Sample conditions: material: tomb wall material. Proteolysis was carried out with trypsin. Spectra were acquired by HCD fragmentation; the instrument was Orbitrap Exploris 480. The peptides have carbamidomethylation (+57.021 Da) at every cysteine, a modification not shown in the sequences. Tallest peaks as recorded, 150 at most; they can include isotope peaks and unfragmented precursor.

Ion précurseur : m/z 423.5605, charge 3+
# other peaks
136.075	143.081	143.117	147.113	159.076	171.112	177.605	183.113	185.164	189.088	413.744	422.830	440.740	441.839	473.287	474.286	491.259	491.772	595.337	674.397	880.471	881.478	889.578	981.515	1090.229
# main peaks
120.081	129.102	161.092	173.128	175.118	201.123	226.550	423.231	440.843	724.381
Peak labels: 147.113 y1 | 595.337 y4 | 724.381 y5 | 880.471 y7 | 440.740 y7++ | 981.515 y8 | 491.259 y8++ | 189.088 b2 | 129.102 y1-H2O | 161.092 a2 | 120.081 F immonium | 881.478 y7 iso1
Best hit: STVTGVEMFR(me)K - high
Mods: methylation on R10; Monoisotopic mass: 1267.6595 Da; Mass error: +0.2 ppm; Bond coverage: 6 of 10; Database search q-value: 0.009; Order not fixed by the main ion series: S1-T2, G5-V6, M8-R10